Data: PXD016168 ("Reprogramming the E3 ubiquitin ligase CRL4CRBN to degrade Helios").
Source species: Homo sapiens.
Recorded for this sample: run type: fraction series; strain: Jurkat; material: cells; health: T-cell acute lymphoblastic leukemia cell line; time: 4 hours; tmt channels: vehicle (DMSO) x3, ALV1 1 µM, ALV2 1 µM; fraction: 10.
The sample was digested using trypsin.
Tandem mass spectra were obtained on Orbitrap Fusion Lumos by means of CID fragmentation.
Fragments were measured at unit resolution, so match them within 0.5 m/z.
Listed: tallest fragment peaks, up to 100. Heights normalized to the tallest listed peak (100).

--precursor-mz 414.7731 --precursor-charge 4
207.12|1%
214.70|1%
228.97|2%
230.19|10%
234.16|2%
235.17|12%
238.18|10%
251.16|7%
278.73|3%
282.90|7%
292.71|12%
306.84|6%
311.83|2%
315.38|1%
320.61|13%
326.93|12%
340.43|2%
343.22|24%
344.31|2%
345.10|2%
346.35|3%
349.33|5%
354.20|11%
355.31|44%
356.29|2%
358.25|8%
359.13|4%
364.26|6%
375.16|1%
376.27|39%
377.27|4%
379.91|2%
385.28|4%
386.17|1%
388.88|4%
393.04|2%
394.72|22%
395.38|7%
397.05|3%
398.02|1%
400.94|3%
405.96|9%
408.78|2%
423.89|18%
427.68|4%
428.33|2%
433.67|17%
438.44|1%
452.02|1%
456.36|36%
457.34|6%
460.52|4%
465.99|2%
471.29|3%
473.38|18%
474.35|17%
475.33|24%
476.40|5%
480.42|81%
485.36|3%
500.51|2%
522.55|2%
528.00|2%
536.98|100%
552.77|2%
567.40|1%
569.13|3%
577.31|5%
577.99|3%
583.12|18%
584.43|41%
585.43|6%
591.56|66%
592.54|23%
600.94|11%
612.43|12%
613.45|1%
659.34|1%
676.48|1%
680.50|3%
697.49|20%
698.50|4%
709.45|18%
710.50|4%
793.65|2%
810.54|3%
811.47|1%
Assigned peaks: y1 376.27 | y2 475.33 | y2^2 238.18 | y3 612.43 | y4 709.45 | y4^2 355.31 | y5^2 423.89 | y6^2 480.42 | y6^3 320.61 | y7^2 536.98 | y8^2 600.94 | b1 343.22 | b2 456.36 | b3 584.43 | b3^2 292.71 | b4 697.49 | b5 810.54 | b5^2 405.96 | b8^2 591.56 | b8^3 394.72 | b4-NH3 680.50 | y1-H2O or y7^3 358.25 | y1 M+1 377.27 | y2 M+1 476.40 | b3 M+1 585.43 | y3 M+1 613.45 | b4 M+1 698.50 | y4 M+1 710.50 | b5 M+1 811.47
Potential peptides: {"(tmt)-ILQLLHPHVK(tmt)": "99%"}
PTMs: a TMT 6/10/11-plex tag on the N-terminus and a TMT 6/10/11-plex tag on K10; Formula: C73[13C]8H136N18[15N]2O16; Theoretical neutral mass: 1655.0652 Da; Intensity explained: 70%; Backbone bonds with an ion: 9 of 9; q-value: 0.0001; Species: Homo sapiens; Order not fixed by the main ion series: none